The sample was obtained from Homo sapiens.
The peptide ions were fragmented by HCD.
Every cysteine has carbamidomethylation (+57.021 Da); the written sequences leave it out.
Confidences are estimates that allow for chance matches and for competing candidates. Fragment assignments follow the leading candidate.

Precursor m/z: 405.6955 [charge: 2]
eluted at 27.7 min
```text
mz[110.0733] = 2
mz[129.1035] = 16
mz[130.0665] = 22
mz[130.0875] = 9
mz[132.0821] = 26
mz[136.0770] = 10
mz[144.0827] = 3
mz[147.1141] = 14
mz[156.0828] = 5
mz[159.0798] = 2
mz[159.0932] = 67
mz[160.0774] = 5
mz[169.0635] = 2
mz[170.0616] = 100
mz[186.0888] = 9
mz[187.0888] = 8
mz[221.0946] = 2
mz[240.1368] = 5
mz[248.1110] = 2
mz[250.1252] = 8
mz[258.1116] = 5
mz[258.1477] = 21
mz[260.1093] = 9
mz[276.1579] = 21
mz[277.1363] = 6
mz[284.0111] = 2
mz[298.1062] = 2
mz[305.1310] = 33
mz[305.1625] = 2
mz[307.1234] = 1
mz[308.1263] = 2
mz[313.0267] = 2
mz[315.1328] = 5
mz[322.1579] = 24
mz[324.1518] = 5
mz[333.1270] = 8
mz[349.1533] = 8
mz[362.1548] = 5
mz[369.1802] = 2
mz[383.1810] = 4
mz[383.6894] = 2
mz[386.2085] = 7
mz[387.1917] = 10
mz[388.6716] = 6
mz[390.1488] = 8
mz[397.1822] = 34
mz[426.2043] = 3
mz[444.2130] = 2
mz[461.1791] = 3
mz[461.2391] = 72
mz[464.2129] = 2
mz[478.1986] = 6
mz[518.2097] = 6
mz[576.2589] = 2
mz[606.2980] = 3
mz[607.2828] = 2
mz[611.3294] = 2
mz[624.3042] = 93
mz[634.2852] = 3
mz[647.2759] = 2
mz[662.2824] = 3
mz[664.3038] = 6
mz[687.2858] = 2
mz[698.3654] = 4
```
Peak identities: 129.10 y1-18, 130.09 y1-17, 136.08 immonium Y, 147.11 y1, 159.09 immonium W, 186.09 internal-GQ, 258.15 y2-18, 276.16 y2, 315.13 internal-GQE, 322.16 a2, 349.15 internal-YGQ, 386.21 y3-18, 387.19 y3-17, 397.18 precursor-17^2, 444.21 y4-17, 461.24 y4, 518.21 b4-17, 606.30 y5-18, 607.28 y5-17, 624.30 y5
Interpretation: WYGQEK, highly likely, 95%
Mods: none
Elemental formula: C38H51N9O11
Theoretical neutral mass: 809.3708 Da
Residues the ladder does not order: G3-Q4